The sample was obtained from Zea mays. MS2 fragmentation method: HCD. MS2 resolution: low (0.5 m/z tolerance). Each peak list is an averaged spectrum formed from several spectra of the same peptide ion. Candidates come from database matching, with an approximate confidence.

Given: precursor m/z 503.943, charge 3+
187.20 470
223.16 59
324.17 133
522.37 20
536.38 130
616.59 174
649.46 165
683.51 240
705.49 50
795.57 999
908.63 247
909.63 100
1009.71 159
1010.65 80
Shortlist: {"EIEETLLEHLGVK": "fairly confident"}
Elemental formula: C67H112N16O23
Monoisotopic mass: 1508.8086 Da
Matched intensity: 57%
Order taken from the database: E1-E4, L7-K13
Matched peaks:
187.20 470 ?
223.16 59 ?
324.17 133 ?
522.37 20 ?
536.38 130 y5-NH3
616.59 174 ?
649.46 165 ?
683.51 240 ?
705.49 50 ?
795.57 999 y7
908.63 247 y8
909.63 100 y8 isotope
1009.71 159 y9
1010.65 80 y9 isotope